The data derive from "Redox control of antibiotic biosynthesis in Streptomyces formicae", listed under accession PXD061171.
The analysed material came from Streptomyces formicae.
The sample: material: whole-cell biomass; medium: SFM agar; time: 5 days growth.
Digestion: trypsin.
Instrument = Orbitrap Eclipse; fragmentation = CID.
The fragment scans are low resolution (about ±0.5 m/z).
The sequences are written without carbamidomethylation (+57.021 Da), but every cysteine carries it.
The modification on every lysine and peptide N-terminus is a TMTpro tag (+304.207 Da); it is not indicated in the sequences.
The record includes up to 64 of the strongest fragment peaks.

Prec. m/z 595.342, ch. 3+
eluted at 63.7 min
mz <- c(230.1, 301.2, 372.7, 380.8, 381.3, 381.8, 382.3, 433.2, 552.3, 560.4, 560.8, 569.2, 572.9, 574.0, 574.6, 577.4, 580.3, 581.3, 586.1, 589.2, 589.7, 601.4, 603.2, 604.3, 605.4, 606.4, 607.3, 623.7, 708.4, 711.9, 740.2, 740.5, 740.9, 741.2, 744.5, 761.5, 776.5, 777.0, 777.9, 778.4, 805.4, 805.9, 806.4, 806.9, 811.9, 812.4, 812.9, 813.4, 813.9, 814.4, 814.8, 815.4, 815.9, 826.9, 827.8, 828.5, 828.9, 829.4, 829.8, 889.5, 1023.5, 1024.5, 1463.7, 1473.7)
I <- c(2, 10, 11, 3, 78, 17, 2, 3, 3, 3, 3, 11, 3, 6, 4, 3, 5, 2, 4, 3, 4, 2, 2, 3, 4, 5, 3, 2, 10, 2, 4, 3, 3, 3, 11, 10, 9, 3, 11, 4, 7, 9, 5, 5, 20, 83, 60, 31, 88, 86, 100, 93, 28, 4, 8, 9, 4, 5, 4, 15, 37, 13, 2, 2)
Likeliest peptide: GAFQWEPGKR 90%
PTMs: only the fixed ones; Molecular formula: C70[13C]14H128N18[15N]4O20; Calculated mass: 1783.0026 Da; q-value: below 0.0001; From protein: GmrSD restriction endonucleases C-terminal domain-containing protein (KY5_3305c, A0A291QA12); Position in protein: 142-151; Precursor neutral mass: 1783.004 Da; Residues the ladder does not order: W5-E6, G8-K9
Peak assignments:
381.3  y4++
433.2  b2
560.8  b7++
580.3  b3
581.3  b3 M+1
708.4  b4
711.9  y9++
744.5  y4-NH3
761.5  y4
805.9  b9++
1023.5  b6
1024.5  b6 M+1